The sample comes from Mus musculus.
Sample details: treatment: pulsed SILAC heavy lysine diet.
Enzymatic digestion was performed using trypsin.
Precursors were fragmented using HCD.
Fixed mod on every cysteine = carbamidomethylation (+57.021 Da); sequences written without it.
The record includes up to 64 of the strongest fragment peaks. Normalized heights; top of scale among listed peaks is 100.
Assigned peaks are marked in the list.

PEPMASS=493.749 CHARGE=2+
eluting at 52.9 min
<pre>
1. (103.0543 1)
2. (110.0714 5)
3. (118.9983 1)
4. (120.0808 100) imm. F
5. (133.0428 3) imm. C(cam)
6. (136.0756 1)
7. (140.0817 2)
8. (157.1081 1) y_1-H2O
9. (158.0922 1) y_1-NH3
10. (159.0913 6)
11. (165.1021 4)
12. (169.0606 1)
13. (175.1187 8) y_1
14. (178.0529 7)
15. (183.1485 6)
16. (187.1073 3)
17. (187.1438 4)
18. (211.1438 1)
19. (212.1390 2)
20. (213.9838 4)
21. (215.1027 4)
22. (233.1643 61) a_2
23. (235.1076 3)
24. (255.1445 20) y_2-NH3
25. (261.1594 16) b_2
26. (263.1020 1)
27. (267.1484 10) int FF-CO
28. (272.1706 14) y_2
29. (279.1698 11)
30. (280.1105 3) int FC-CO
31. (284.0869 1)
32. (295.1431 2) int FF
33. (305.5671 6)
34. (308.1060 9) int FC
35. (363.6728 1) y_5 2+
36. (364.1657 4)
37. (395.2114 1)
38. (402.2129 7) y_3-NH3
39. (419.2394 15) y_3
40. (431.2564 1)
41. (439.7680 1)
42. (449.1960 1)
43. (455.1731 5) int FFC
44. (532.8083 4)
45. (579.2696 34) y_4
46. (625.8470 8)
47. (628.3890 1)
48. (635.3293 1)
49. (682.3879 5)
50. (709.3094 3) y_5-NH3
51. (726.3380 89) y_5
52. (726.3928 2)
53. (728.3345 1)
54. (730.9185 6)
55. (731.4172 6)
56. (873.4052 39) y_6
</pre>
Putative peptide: IFFCFPR
How sure: 0.99
Theoretical neutral mass: 985.4844 Da
Share of listed intensity explained: 79%
Bonds covered: 6 of 6
Protein match: Osteomodulin (Omd, O35103)
Protein positions: 350-356
Peptide ends: one end was not made by the enzyme
Residues whose order the peaks leave open: none